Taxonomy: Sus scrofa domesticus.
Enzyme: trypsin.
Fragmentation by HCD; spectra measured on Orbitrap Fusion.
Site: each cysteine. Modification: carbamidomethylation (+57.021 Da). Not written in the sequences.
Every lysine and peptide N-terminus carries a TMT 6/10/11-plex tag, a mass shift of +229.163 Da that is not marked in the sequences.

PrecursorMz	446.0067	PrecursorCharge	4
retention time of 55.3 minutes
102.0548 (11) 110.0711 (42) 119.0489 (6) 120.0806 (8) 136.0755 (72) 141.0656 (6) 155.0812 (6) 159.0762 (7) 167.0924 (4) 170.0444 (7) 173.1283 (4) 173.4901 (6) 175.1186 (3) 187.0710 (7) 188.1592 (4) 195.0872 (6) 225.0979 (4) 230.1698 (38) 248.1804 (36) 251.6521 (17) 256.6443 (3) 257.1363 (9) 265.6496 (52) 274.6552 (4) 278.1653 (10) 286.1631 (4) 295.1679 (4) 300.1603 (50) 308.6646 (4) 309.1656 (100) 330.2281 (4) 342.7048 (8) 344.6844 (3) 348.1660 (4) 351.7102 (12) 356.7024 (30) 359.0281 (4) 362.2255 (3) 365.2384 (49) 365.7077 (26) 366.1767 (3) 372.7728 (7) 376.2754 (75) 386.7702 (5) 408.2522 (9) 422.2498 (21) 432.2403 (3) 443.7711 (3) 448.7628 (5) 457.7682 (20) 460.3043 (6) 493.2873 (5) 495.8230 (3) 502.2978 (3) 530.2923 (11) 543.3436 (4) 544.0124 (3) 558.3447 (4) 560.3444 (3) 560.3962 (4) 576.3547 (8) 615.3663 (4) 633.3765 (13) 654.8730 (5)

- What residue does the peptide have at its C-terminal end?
  It is lysine (K).

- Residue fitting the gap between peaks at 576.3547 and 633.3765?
  The step is 57.0218; glycine (G) has residue mass 57.0215 and matches it.

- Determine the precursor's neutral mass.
  The expression (m/z − 1.00728) × 4 evaluates to 1779.998 Da.

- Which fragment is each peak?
  376.2754 y(1)+ +K | 576.3547 y(3)+ +EA | 633.3765 y(4)+ +G | 530.2923 b(2)+ +YH | 265.6496 b(2)++ | 309.1656 b(3)++ +S | 365.7077 b(4)++ +L | 422.2498 b(5)++ +L | 457.7682 b(6)++ +A | 493.2873 b(7)++ +A | 558.3447 y(3)-H2O+ | 615.3663 y(4)-H2O+ | 256.6443 b(2)-H2O++ | 300.1603 b(3)-H2O++ | 356.7024 b(4)-H2O++ | 448.7628 b(6)-H2O++ | 365.2384 a(1)+ | 502.2978 a(2)+ | 159.0762 internal GE-CO | 187.0710 internal GE | 225.0979 internal HS | 102.0548 imm. E | 110.0711 imm. H | 136.0755 imm. Y | 230.1698 intact tag

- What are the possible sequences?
  YHSLLAAYGEAK (confident, 99%)